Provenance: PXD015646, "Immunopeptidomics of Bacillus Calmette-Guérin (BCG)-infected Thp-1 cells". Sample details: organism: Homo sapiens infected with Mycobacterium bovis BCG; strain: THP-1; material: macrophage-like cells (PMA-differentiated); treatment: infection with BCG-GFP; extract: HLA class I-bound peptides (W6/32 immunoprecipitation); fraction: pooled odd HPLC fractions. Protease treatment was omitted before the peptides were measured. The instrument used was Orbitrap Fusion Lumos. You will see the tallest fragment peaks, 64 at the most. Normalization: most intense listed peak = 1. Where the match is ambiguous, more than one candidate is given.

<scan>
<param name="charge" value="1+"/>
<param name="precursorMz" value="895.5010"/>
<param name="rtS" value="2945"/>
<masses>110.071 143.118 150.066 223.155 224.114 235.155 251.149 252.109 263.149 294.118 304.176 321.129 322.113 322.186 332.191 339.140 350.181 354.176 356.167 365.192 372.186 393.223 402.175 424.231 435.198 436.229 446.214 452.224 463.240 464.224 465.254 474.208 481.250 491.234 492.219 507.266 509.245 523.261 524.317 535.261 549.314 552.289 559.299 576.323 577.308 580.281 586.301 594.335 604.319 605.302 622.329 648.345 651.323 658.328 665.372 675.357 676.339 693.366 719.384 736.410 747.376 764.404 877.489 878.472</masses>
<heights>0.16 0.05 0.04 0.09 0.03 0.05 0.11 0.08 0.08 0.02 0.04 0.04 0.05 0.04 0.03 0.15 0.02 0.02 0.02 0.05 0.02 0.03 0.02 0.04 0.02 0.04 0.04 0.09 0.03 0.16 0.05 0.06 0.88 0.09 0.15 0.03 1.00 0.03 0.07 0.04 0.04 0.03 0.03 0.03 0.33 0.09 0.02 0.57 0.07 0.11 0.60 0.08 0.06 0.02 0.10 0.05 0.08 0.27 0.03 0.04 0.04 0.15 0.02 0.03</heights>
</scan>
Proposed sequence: GLSNHIAAL - 99%
Formula: C39H66N12O12
Calculated mass: 894.4923 Da
Mass error: +1.6 ppm
Backbone bonds with an ion: 5 of 8
From protein: ATPase family AAA domain-containing protein 2 (ATAD2, Q6PL18)
Residues: 430-438
Neutral mass: 894.494 Da
Annotated peaks:
m/z 524.317: y(5)
m/z 372.186: b(4)
m/z 509.245: b(5)
m/z 622.329: b(6)
m/z 693.366: b(7)
m/z 764.404: b(8)
m/z 354.176: b(4)-H2O
m/z 491.234: b(5)-H2O
m/z 492.219: b(5)-NH3
m/z 604.319: b(6)-H2O
m/z 605.302: b(6)-NH3
m/z 675.357: b(7)-H2O
m/z 676.339: b(7)-NH3
m/z 747.376: b(8)-NH3
m/z 143.118: a(2)
m/z 481.250: a(5)
m/z 594.335: a(6)
m/z 665.372: a(7)
m/z 736.410: a(8)
m/z 877.489: p-H2O
m/z 878.472: p-NH3
m/z 223.155: internal HI-CO
m/z 224.114: internal NH-CO
m/z 251.149: internal HI
m/z 252.109: internal NH
m/z 321.129: internal SNH-H2O
m/z 322.186: internal HIA
m/z 339.140: internal SNH
m/z 365.192: internal NHI
m/z 393.223: internal HIAA
m/z 436.229: internal NHIA
m/z 452.224: internal LSNH
m/z 110.071: immonium H